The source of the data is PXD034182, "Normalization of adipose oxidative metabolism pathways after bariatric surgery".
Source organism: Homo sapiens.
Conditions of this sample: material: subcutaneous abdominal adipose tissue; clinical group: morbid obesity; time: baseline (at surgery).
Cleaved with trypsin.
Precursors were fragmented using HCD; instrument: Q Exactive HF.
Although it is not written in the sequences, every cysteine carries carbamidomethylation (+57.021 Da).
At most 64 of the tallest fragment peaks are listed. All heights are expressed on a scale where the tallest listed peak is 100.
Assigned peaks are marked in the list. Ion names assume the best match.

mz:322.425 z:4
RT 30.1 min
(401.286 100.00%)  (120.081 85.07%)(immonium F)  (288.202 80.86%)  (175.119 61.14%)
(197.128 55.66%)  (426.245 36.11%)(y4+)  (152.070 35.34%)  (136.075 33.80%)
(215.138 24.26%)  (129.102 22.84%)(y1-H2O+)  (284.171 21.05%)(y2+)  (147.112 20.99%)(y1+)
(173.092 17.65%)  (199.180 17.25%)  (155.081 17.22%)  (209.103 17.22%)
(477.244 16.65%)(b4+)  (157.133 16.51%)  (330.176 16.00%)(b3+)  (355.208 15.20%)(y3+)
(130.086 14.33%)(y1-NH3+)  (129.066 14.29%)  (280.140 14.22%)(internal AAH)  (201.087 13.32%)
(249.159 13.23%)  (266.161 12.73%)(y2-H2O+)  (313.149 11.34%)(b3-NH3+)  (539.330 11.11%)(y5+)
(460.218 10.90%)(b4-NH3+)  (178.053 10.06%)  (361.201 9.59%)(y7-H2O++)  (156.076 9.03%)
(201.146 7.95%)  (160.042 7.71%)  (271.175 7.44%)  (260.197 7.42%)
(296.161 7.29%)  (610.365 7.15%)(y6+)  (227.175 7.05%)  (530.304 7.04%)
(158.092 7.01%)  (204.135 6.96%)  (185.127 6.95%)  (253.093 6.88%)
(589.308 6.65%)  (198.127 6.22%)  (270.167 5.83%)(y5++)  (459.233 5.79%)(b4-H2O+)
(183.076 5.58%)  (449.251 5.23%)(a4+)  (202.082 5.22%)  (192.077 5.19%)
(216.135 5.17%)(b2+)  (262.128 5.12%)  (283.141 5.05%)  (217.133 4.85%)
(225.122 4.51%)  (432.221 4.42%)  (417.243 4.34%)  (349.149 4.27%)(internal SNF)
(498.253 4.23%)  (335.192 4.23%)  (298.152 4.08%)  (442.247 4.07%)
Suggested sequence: KSNFAEALAAHK - secure, 99%
Molecular formula: C57H91N17O17 | Matched intensity: 34% | Cleavages seen: 9 of 11 | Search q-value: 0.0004 | Precursor neutral mass: 1285.671 Da | Order taken from the database: K1-S2, A5-E6